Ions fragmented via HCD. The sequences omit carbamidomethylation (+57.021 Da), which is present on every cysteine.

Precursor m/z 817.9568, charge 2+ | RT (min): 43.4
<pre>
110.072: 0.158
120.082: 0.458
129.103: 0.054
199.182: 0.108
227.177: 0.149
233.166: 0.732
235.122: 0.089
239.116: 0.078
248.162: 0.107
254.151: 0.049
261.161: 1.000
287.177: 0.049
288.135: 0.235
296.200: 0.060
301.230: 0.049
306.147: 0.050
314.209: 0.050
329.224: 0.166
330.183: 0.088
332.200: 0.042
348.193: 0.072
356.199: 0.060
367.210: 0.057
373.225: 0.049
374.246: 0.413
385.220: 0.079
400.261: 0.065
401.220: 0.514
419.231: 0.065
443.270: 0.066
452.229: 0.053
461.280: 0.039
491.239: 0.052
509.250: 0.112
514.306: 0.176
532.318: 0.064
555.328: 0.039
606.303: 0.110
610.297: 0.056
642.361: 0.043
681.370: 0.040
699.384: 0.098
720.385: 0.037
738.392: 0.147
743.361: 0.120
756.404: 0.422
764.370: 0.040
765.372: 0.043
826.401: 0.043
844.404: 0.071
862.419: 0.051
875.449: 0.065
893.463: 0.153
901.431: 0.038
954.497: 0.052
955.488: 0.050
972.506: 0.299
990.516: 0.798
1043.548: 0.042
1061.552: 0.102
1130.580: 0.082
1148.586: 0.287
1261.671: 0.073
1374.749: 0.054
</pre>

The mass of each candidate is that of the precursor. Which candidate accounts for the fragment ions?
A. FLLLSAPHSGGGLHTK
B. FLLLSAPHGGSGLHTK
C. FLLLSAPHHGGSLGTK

Choice B (FLLLSAPHGGSGLHTK). Totals of matched b and y ions: 12 for A, 14 for B and 10 for C.

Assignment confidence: very high
Ions assigned: 261.161 (b(2)), 990.516 (y(10)), 233.166 (a(2)), 120.082 (imm(F)), 756.404 (y(8)), 374.246 (b(3)), 972.506 (y(10)-H2O), 1148.586 (y(12)), 110.072 (imm(H)), 893.463 (y(9)), 227.177 (int. LL), 738.392 (y(8)-H2O), 199.182 (int. LL-CO), 248.162 (y(2)), 1061.552 (y(11)), 699.384 (y(7)), 235.122 (int. PH), 1130.580 (y(12)-H2O), 385.220 (y(3)), 239.116 (int. HT), 1261.671 (y(13)), 875.449 (y(9)-H2O), 296.200 (int. LLS-H2O), 367.210 (y(3)-H2O), 129.103 (y(1)-H2O), 1374.749 (y(14)), 314.209 (int. LLS), 642.361 (y(6)), 1043.548 (y(11)-H2O), 681.370 (y(7)-H2O), 555.328 (y(5))